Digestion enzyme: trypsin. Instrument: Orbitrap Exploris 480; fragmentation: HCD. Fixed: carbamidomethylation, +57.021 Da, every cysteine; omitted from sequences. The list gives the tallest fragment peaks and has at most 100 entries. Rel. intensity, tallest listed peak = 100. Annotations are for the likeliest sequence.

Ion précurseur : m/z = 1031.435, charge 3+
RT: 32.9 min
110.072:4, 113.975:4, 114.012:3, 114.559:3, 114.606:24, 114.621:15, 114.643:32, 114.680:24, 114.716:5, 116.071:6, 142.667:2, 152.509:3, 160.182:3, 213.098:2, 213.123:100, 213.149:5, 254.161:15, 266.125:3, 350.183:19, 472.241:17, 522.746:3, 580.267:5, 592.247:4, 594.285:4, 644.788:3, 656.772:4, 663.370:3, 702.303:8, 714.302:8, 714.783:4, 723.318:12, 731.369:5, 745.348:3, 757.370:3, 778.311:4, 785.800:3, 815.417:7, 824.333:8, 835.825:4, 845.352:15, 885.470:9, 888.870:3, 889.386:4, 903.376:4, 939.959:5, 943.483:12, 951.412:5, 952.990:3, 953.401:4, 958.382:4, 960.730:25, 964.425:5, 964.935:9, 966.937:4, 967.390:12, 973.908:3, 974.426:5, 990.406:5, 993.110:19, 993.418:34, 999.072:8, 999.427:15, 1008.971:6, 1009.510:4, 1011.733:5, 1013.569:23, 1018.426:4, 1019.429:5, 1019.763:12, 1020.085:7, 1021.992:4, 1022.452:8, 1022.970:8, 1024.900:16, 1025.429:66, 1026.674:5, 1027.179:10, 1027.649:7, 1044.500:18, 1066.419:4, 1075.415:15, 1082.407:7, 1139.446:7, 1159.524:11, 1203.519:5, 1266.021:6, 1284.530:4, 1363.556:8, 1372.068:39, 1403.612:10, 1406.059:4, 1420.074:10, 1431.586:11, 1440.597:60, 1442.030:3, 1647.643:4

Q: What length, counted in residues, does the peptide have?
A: A total of 26 residues.

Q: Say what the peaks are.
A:
116.071	y1
213.123	y2
350.183	y3
815.417	y7
943.483	y8
472.241	y8^2
594.285	y10^2
723.318	y12^2
845.352	y14^2
967.390	y16^2
1024.900	y17^2
1082.407	y18^2
1420.074	y24^2
254.161	b2
663.370	b6
1044.500	b9
522.746	b9^2
1159.524	b10
580.267	b10^2
644.788	b11^2
1403.612	b12
702.303	b12^2
1647.643	b14
824.333	b14^2
888.870	b15^2
1075.415	b18^2
1139.446	b19^2
1266.021	b21^2
1372.068	b23^2
1440.597	b24^2
958.382	y16-H2O^2
1066.419	b18-H2O^2
1363.556	b23-NH3^2
1431.586	b24-H2O^2
1025.429	parent-H2O^3
110.072	imm H

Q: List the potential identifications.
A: RPSHGKHEDDEDEDEEEDQPRPDHPP (very high)